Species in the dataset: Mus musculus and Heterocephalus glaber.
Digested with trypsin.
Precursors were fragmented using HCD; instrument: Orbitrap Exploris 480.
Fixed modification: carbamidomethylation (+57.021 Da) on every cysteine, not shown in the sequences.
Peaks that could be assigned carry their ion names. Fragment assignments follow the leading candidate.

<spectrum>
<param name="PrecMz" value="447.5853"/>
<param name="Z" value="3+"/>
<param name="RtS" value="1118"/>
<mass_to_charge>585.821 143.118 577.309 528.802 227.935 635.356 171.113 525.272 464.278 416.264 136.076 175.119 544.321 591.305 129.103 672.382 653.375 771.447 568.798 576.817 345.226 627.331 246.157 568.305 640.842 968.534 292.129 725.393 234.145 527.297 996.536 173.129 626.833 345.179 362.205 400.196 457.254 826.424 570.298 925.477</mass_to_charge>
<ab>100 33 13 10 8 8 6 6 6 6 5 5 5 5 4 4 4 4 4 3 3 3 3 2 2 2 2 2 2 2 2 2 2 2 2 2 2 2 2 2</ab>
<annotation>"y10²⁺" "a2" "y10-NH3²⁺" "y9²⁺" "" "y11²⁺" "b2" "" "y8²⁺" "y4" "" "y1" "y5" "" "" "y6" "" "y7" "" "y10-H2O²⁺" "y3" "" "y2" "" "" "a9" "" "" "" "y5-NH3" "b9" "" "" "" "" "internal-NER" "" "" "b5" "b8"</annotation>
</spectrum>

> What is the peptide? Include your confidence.
AVNERVQQAVAR [99%]

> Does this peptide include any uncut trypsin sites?
missed=1; after R5.

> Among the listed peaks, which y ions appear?
y1, y2, y3, y4, y5, y6, y7, y8, y9, y10 and y11.

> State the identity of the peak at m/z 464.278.
Ion: y8²⁺. m/z: 464.278. Corresponds to the last 8 residues (RVQQAVAR), charge 2+.

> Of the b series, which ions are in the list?
b2, b5, b8 and b9.